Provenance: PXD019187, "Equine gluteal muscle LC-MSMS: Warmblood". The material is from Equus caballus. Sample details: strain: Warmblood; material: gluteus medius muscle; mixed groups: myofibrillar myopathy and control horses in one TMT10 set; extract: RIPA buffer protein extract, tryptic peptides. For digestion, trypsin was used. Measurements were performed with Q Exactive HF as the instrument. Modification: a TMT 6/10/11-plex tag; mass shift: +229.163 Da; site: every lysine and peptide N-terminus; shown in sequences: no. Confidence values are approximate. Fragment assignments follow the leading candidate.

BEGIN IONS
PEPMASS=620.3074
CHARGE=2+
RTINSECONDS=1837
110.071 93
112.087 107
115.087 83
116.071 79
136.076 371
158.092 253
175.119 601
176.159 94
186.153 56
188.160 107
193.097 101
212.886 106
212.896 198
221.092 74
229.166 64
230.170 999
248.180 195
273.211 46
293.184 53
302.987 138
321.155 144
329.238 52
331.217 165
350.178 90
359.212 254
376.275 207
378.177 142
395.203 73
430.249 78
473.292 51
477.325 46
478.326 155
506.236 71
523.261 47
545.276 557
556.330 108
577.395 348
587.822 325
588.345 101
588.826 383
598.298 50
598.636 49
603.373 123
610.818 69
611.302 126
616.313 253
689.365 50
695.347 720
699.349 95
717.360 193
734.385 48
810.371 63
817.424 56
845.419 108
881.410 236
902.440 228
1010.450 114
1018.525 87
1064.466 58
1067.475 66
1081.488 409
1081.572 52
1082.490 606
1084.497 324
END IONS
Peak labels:
230.170	cleaved tag
695.347	y6
175.119	y1
545.276	b3
136.076	Imm-Y
359.212	b1
158.092	y1-NH3
616.313	b4
881.410	y8
902.440	b7
717.360	b5
331.217	a1
321.155	y2-NH3
378.177	y3-NH3
611.302	parent-H2O++
845.419	b6
112.087	Imm-R-NH3
193.097	int(GY-CO)
699.349	b5-H2O
430.249	b2
221.092	int(GY)
395.203	y3
506.236	y4-NH3
810.371	y7
817.424	a6
598.298	b4-H2O
689.365	a5
523.261	y4
Proposed sequence: EADATQGYR
Confidence in the match: firm, 99%
Mods: only the fixed ones; Elemental formula: C49[13C]4H83N14[15N]O19; Calculated mass: 1238.6094 Da; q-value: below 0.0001; Species: Equus caballus; Residues the ladder does not order: none